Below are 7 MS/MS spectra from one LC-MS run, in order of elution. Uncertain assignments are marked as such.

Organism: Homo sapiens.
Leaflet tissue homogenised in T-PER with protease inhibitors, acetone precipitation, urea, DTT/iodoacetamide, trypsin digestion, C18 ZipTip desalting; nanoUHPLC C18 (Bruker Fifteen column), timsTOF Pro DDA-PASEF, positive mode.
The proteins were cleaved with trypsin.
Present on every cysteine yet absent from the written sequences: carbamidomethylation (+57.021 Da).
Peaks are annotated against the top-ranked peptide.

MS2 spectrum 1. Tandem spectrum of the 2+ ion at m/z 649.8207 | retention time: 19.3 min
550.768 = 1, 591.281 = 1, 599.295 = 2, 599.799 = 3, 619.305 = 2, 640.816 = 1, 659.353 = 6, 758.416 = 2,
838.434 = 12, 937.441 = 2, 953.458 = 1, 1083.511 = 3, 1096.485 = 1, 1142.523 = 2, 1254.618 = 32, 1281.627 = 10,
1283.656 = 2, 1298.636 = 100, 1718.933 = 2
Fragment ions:
550.768  y8 2+
599.295  y9 2+
640.816  precursor-H2O 2+
838.434  y6
953.458  y7
1083.511  y8-NH3
1298.636  precursor
Top candidate: TPFDYCALRR
Estimated confidence: highly likely, 90%
Mass error: +2.4 ppm
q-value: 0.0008

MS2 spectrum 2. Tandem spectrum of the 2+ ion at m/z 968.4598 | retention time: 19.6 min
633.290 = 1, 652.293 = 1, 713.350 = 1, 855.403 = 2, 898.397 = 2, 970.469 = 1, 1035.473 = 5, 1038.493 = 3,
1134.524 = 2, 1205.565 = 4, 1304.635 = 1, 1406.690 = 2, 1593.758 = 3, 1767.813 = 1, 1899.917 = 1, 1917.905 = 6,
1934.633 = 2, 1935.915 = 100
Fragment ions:
713.350  b7-H2O
898.397  y7
1134.524  y9
1205.565  y10
1304.635  y11
1593.758  y14
1935.915  precursor
Top candidate: NLDSTTVAVHGEEIYCK
Estimated confidence: highly likely, 90%
Mass error: +0.3 ppm
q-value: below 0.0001

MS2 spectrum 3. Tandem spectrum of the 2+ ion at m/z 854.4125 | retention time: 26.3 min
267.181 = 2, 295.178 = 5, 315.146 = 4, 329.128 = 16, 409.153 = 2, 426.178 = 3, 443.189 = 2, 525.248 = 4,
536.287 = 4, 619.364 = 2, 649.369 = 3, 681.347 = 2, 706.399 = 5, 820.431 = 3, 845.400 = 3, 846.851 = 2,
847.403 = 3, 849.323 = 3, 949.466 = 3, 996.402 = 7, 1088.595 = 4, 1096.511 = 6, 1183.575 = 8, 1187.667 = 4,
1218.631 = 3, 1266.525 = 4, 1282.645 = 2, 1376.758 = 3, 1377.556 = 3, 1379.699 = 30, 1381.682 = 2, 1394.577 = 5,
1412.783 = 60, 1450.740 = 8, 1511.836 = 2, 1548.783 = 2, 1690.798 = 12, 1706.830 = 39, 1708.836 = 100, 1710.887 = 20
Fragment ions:
329.128  b3
426.178  b4
525.248  b5
536.287  y4
649.369  y5
681.347  y12-H2O 2+
706.399  y6
820.431  y7
845.400  precursor-H2O 2+
949.466  y8
1183.575  y10
1282.645  y11
1379.699  y12
1450.740  y13
Top candidate: CPAPVSFENGIYTPR
Estimated confidence: almost certain, 99%
Mass error: +1.1 ppm
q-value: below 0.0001

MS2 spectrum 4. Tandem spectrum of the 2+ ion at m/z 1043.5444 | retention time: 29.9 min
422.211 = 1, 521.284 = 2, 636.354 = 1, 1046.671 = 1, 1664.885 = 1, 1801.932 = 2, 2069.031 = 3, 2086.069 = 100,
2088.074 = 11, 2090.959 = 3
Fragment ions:
422.211  b4
521.284  b5
636.354  y5
1664.885  y14
1801.932  y15
2086.069  precursor
Top candidate: NAVHVNLFETPVEAQYVR
Estimated confidence: about even, 60%

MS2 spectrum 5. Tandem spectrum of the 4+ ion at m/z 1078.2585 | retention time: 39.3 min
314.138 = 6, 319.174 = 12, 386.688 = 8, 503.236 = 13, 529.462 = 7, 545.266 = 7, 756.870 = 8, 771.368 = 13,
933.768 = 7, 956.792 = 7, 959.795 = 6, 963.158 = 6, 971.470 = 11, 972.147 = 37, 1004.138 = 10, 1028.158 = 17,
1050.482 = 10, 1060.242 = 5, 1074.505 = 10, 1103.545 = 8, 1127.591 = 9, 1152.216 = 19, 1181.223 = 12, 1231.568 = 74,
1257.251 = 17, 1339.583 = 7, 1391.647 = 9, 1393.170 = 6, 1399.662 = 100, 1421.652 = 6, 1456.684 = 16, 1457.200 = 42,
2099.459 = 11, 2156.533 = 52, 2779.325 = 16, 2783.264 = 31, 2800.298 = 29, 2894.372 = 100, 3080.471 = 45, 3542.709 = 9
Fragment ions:
314.138  int SPE
319.174  y3
503.236  y9 2+
545.266  y5
756.870  y14 2+
771.368  y7
1231.568  y11
1399.662  y13
2894.372  b26-NH3
Top candidate: YRLHDNQNGWSGDSAPVELILSDETLPAPEFSPEPESGR
Estimated confidence: about even, 60%

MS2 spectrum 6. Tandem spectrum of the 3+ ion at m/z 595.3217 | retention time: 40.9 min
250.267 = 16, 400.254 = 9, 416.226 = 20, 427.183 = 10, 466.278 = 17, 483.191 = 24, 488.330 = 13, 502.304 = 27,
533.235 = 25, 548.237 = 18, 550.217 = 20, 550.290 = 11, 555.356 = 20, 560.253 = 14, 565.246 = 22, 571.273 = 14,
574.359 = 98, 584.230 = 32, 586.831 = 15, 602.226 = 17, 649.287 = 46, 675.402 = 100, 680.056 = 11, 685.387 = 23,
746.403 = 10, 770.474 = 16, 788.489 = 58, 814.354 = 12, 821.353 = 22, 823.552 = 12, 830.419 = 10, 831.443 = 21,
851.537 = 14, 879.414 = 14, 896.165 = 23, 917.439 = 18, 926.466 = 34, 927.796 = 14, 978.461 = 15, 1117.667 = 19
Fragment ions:
574.359  y5
649.287  b6
675.402  y6
770.474  y7-H2O
788.489  y7
978.461  b9-H2O
1117.667  y10-H2O
Top candidate: M[Oxidation]VETTAYALLTSLNLK
Estimated confidence: highly likely, 90%
Mass error: -0.3 ppm
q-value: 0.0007

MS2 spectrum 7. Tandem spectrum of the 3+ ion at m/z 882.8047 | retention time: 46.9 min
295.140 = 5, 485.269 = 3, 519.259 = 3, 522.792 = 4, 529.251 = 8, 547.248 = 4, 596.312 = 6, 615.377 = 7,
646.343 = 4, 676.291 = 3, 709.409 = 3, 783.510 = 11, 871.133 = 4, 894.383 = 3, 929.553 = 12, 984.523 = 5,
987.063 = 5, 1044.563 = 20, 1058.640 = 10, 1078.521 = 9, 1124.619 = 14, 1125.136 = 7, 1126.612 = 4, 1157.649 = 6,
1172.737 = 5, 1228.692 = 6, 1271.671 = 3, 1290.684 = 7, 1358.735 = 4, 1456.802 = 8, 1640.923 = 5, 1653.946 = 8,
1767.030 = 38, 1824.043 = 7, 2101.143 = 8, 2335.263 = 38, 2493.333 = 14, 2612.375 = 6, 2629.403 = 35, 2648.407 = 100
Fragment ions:
295.140  b4-H2O
529.251  b6-H2O
547.248  b6
615.377  y6
676.291  b7
894.383  b9
929.553  y9
1078.521  b11
1290.684  b13
1824.043  y18
Top candidate: GPGTSFEFALAIVEALNGKEVAAQVK
Estimated confidence: highly likely, 90%
Mass error: -5.4 ppm
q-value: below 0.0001